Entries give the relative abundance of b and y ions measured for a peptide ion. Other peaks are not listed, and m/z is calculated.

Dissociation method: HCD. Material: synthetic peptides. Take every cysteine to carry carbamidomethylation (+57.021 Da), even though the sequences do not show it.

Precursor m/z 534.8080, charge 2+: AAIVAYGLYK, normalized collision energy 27
143.08	11	b2
147.11	3	y1
256.17	36	b3
310.18	7	y2
355.23	8	b4
407.23	2	y7²⁺
423.26	2	y3
426.27	3	b5
463.77	10	y8²⁺
480.28	7	y4
643.34	27	y5
714.38	99	y6
813.45	100	y7
926.53	25	y8
997.57	3	y9

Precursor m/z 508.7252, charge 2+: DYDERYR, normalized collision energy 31
175.12	16	y1
279.10	7	b2
312.17	90	y4²⁺
338.18	5	y2
369.68	9	y5²⁺
394.12	3	b3
451.21	100	y6²⁺
494.28	2	y3
623.33	1	y4
679.27	3	b5
738.35	2	y5
842.33	3	b6

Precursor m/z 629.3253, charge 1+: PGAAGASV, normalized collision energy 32
155.08	23	b2
205.12	15	y2
226.12	99	b3
276.16	3	y3
297.16	97	b4
333.18	3	y4
354.18	61	b5
404.21	13	y5
425.21	100	b6
475.25	6	y6
512.25	41	b7
532.27	6	y7

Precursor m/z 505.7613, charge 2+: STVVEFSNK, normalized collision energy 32
147.11	5	y1
189.09	43	b2
261.16	18	y2
288.16	15	b3
348.19	27	y3
362.19	2	y6²⁺
387.22	3	b4
411.72	2	y7²⁺
495.26	41	y4
624.30	69	y5
723.37	100	y6
822.44	54	y7
923.48	2	y8

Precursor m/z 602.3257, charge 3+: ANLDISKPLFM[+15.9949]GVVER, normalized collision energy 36
175.12	18	y1
186.09	100	b2
280.16	8	y5²⁺
299.17	10	b3
403.23	13	y3
414.20	10	b4
427.22	3	y7²⁺
502.30	5	y4
532.28	52	y9²⁺
559.32	35	y5
596.33	17	y10²⁺
639.85	12	y11²⁺
696.39	7	y12²⁺
706.36	17	y6
753.90	7	y13²⁺
853.42	27	y7
966.51	13	y8
1063.56	98	y9
1278.69	3	y11